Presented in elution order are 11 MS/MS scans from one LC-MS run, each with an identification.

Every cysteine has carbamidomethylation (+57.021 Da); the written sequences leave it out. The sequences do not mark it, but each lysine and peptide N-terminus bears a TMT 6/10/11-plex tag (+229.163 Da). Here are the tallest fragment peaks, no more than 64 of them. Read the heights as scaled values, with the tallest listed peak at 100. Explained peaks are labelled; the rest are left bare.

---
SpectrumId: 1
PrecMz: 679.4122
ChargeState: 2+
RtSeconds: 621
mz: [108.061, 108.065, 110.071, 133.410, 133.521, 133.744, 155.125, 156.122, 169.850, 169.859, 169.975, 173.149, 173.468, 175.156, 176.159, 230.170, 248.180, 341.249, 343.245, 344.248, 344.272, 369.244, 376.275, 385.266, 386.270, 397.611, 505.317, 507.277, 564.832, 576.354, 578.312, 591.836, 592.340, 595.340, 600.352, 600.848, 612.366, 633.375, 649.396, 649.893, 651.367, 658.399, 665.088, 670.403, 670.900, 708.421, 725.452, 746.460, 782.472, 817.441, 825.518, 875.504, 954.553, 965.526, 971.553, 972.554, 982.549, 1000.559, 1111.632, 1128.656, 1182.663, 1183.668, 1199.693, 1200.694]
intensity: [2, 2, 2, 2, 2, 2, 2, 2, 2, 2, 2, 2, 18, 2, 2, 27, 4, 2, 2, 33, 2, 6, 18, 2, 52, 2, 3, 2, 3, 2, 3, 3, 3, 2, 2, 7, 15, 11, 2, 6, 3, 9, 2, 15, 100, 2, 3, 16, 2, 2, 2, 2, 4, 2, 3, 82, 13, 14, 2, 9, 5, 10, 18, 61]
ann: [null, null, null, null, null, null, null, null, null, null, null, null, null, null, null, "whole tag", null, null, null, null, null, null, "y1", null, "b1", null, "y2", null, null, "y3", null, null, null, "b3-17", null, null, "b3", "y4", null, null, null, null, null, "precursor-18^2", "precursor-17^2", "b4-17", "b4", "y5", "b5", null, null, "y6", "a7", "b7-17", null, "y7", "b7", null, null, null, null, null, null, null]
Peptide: RPEIGAEK
Estimated confidence: 0.99
Mods: only the fixed ones
Calculated monoisotopic mass: 1356.8131 Da
Share of listed intensity explained: 58%
Organism: Chaetomium thermophilum

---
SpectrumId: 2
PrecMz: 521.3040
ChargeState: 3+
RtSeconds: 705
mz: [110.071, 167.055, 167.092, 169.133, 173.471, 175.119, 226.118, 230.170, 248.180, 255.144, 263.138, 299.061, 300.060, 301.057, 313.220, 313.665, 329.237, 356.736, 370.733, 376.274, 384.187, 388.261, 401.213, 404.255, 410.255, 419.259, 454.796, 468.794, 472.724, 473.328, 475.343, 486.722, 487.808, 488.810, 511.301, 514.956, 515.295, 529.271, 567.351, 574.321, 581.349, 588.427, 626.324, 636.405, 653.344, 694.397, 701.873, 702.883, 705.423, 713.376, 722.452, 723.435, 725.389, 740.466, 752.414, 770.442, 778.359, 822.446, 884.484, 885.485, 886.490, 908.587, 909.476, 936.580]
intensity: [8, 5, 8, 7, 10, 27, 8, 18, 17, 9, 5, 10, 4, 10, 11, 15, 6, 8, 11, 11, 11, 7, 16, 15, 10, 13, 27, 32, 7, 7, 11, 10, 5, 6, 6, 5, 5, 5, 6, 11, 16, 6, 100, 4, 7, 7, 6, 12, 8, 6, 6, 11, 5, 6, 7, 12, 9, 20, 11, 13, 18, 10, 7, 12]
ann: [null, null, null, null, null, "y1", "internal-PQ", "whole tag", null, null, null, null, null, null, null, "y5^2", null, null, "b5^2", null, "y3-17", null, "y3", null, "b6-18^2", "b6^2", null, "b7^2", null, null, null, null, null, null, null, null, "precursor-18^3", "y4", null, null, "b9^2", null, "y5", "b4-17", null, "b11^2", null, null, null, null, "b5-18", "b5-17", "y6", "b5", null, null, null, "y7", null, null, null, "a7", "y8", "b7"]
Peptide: RGPLSPVPQPER
Estimated confidence: 0.99
Mods: only the fixed ones
Calculated monoisotopic mass: 1560.8939 Da
Share of listed intensity explained: 51%
Organism: Chaetomium thermophilum

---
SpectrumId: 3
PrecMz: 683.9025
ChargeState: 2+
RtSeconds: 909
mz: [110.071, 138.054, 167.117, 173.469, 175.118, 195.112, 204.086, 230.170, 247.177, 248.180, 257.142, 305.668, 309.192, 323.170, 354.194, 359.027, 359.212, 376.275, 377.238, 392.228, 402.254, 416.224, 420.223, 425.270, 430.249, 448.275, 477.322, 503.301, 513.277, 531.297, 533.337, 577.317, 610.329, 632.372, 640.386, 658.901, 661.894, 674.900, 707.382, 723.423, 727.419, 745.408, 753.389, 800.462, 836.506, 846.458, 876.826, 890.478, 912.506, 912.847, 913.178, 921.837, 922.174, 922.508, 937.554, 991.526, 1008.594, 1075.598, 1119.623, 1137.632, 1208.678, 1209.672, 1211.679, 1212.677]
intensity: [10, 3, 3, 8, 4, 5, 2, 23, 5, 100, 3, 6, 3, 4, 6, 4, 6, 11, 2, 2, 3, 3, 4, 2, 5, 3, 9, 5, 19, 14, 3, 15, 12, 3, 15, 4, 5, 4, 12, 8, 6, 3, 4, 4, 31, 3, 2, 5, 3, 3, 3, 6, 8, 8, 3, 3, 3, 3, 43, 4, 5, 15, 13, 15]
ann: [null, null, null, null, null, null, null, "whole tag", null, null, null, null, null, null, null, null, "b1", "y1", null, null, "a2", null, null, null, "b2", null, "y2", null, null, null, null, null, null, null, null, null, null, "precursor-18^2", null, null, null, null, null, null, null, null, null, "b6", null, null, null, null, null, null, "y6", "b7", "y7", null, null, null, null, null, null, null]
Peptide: EALEAFTK
Estimated confidence: 0.90
Mods: only the fixed ones
Calculated monoisotopic mass: 1365.7910 Da
Share of listed intensity explained: 14%
Organism: Chaetomium thermophilum

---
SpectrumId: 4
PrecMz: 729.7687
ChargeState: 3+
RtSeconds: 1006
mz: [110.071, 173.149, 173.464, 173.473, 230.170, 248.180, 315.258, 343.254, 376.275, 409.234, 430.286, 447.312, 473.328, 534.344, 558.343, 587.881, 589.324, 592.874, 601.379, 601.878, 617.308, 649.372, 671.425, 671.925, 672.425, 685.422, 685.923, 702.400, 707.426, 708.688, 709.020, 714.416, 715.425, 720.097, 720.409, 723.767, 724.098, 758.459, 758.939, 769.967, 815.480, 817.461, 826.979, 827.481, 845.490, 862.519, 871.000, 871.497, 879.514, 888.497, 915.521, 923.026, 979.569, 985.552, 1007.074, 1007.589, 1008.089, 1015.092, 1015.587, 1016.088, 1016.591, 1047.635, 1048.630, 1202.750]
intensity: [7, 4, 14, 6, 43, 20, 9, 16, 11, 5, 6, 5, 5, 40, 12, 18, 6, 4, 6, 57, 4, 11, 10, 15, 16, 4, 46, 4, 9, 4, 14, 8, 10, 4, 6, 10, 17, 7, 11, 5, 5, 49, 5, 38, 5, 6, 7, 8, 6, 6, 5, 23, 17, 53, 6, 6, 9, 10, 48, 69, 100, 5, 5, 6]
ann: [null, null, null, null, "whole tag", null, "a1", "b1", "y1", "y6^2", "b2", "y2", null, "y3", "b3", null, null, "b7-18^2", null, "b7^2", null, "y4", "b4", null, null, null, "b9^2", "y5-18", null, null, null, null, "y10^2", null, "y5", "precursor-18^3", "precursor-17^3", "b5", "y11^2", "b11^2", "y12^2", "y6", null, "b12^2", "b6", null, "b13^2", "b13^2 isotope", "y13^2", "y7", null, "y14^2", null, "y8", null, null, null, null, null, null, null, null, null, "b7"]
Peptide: LSQLSSKPAPADSAK
Estimated confidence: 0.99
Mods: only the fixed ones
Calculated monoisotopic mass: 2186.2879 Da
Share of listed intensity explained: 55%
Organism: Chaetomium thermophilum

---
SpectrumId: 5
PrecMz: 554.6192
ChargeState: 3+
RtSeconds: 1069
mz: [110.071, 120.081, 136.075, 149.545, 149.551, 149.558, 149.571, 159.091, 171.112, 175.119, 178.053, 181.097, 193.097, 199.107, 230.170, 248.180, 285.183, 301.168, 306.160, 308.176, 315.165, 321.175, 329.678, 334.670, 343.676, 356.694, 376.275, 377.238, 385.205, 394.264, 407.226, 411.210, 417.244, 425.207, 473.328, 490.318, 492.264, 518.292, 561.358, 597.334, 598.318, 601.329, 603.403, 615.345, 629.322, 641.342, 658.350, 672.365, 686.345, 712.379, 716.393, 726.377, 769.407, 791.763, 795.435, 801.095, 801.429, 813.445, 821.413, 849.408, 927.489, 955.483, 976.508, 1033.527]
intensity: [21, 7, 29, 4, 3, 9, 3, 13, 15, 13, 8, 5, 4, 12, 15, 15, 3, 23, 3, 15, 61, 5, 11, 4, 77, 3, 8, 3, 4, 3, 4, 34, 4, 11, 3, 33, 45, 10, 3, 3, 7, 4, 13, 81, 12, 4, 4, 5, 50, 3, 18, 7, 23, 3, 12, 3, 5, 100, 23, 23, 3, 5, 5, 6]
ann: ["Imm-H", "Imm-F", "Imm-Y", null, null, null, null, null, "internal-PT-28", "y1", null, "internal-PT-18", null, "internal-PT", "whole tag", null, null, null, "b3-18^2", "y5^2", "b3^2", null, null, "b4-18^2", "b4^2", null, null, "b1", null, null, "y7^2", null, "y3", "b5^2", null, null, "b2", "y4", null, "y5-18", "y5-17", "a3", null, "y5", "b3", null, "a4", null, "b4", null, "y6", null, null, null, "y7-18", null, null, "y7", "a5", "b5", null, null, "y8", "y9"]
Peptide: FDHGYPTPTLER
Estimated confidence: 0.99
Mods: only the fixed ones
Calculated monoisotopic mass: 1660.8412 Da
Share of listed intensity explained: 72%
Organism: Chaetomium thermophilum

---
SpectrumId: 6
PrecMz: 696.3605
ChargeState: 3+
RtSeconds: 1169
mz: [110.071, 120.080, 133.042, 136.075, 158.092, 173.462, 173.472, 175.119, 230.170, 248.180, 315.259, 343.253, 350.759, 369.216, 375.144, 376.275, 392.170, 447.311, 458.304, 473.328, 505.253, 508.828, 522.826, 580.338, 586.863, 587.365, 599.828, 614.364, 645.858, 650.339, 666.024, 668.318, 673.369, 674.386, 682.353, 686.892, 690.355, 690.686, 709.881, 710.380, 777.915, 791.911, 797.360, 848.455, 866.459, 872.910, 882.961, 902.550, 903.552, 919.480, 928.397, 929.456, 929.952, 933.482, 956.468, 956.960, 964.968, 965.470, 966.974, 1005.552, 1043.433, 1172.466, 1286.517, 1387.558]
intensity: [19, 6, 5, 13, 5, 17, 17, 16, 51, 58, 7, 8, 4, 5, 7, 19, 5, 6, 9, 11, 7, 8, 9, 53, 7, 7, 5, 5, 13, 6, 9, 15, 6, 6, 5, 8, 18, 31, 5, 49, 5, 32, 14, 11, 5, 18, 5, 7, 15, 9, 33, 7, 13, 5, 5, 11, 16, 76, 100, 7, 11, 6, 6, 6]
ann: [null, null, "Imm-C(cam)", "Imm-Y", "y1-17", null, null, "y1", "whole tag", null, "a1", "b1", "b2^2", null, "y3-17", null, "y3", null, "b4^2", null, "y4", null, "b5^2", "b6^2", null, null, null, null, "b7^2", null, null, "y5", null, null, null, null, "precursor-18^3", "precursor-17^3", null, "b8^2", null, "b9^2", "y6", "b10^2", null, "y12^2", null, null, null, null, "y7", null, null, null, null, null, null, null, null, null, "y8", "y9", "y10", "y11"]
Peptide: IKTNEDMEYLCGR
Estimated confidence: 0.99
Mods: only the fixed ones
Calculated monoisotopic mass: 2086.0593 Da
Share of listed intensity explained: 47%
Organism: Chaetomium thermophilum

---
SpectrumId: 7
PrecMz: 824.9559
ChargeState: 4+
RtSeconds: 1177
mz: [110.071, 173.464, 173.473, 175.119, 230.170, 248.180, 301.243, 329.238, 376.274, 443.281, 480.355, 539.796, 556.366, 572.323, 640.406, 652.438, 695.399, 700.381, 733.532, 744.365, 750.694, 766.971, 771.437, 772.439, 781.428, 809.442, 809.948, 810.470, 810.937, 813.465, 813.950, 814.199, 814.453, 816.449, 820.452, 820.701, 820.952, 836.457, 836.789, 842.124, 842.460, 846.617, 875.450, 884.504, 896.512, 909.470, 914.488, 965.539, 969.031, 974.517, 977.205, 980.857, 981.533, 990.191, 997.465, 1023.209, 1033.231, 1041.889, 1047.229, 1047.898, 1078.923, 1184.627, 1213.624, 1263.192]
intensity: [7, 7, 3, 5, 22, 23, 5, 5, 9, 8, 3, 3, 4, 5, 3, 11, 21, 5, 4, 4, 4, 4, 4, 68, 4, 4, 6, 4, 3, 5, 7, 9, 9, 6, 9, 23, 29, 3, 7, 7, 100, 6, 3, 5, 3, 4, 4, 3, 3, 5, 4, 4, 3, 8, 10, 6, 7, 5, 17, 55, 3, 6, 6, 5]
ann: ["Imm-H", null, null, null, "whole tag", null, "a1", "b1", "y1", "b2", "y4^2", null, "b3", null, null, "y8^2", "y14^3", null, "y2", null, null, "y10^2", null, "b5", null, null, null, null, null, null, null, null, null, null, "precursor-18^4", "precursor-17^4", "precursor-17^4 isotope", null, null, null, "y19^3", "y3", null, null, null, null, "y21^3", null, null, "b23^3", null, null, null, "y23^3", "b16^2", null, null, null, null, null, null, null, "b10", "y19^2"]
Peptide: VNLTDPSGAEHREENDTATAILKK
Estimated confidence: 0.90
Mods: only the fixed ones
Calculated monoisotopic mass: 3295.7981 Da
Share of listed intensity explained: 58%
Organism: Chaetomium thermophilum

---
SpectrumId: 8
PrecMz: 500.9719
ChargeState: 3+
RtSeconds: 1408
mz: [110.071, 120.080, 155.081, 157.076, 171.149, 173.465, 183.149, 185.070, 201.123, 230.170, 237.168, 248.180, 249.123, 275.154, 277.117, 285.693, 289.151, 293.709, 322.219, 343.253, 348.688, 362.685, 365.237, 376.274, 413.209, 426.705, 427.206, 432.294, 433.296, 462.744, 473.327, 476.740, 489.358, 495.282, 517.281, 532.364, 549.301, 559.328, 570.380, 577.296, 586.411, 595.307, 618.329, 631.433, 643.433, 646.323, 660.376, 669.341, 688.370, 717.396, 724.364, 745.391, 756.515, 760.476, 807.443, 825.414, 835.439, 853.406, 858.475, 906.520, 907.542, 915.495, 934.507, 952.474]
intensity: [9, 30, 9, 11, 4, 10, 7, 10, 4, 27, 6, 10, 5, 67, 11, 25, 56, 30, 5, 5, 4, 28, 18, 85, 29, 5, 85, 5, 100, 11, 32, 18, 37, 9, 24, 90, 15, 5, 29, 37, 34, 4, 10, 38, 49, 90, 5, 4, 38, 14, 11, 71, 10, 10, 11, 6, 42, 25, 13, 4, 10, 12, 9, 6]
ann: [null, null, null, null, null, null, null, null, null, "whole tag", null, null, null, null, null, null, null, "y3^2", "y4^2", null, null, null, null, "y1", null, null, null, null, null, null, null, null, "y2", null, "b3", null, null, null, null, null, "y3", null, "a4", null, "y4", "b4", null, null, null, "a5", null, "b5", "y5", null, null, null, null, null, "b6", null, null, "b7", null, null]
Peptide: TADEVLGPLK
Estimated confidence: 0.99
Mods: only the fixed ones
Calculated monoisotopic mass: 1499.8965 Da
Share of listed intensity explained: 33%
Organism: Chaetomium thermophilum
Probably co-isolated: ISEEFVPPK/3 at m/z 501.96, with y2 473.327, b3 559.328, y3 570.380, b4 688.370, b5 835.439, b6 934.507

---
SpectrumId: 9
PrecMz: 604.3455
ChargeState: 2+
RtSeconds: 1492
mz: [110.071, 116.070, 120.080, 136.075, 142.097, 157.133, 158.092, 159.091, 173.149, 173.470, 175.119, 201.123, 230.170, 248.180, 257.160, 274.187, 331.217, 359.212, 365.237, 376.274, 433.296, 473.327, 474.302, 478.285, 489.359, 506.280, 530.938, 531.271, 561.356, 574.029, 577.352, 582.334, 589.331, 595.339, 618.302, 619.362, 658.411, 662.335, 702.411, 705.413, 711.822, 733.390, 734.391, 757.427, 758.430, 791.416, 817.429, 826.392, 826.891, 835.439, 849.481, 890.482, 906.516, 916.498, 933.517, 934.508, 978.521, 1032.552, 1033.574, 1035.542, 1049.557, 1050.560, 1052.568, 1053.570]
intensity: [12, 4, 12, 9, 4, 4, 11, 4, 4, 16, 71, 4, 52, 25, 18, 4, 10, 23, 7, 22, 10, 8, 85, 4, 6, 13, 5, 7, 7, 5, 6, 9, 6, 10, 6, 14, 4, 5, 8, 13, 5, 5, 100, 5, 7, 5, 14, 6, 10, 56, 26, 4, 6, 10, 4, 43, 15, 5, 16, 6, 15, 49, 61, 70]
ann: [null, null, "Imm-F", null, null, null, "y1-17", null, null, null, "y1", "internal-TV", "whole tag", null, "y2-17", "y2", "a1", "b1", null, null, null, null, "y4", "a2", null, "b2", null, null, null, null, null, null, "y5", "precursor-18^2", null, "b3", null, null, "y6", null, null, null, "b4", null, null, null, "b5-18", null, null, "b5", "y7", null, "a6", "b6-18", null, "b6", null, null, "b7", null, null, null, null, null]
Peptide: EFLDTVVR
Estimated confidence: 0.99
Mods: only the fixed ones
Calculated monoisotopic mass: 1206.6811 Da
Share of listed intensity explained: 56%
Organism: Chaetomium thermophilum

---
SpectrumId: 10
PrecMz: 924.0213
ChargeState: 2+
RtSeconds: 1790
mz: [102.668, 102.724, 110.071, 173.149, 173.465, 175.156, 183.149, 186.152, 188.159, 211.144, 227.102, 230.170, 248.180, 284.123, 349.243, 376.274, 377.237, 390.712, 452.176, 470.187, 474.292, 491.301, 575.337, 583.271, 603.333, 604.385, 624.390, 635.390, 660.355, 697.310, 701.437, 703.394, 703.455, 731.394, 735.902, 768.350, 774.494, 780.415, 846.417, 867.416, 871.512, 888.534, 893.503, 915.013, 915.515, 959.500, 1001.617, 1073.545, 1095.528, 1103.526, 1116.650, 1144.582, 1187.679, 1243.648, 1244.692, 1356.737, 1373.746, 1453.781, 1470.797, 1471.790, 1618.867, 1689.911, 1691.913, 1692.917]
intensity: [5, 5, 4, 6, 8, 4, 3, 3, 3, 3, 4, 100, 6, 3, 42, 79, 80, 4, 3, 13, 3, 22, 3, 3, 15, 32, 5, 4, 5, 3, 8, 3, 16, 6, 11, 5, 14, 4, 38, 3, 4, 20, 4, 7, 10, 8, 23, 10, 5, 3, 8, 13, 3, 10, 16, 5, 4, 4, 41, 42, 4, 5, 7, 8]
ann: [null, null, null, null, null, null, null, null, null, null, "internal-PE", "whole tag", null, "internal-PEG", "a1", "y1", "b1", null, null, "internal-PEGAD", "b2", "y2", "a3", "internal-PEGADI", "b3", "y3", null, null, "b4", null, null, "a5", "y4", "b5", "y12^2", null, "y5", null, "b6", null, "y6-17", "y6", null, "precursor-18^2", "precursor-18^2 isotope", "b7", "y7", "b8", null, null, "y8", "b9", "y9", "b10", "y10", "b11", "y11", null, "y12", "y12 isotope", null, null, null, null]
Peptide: FPEGADINAVLDK
Estimated confidence: 0.99
Mods: only the fixed ones
Calculated monoisotopic mass: 1846.0242 Da
Share of listed intensity explained: 85%
Organism: Chaetomium thermophilum

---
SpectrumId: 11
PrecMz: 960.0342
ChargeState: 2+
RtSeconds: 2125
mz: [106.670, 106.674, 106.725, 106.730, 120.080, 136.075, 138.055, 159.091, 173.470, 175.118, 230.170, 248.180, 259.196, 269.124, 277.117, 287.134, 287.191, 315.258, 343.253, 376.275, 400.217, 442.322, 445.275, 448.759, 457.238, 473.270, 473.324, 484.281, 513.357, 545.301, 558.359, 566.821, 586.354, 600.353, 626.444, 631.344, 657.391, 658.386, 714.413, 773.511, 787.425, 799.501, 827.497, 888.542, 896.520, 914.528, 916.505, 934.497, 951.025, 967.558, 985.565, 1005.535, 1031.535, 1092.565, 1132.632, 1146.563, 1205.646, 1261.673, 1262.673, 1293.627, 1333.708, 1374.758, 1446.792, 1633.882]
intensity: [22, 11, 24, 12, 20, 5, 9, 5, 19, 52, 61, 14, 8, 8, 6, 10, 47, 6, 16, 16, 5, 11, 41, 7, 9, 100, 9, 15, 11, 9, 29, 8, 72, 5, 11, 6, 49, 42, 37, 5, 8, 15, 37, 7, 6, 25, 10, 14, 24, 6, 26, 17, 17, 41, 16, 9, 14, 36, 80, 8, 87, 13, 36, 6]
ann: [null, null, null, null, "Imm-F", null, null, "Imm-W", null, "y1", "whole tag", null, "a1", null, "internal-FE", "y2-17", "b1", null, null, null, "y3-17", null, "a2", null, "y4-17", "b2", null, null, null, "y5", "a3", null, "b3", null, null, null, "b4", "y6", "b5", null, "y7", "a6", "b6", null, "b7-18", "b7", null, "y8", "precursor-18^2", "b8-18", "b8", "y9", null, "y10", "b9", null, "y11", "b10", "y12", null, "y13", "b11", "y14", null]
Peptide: GWIAGLSAFELAGLER
Estimated confidence: 0.99
Mods: only the fixed ones
Calculated monoisotopic mass: 1918.0515 Da
Share of listed intensity explained: 78%
Organism: Chaetomium thermophilum

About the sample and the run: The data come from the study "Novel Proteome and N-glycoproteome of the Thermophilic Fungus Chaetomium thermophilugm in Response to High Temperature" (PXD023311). Species sampled: Thermochaetoides thermophila. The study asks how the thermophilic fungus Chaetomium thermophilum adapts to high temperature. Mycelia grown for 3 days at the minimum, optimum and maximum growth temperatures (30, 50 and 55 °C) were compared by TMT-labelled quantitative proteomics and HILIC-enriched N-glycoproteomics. Recorded for this sample: strain: CGMCC 3.17990; material: mycelium; medium: CCM medium; time: 3 days growth; temperature: 30, 50 and 55 °C mixed in one TMT set; fraction: 18. Cleaved with trypsin. The mass spectrometer used was Q Exactive Plus, with HCD as the fragmentation method.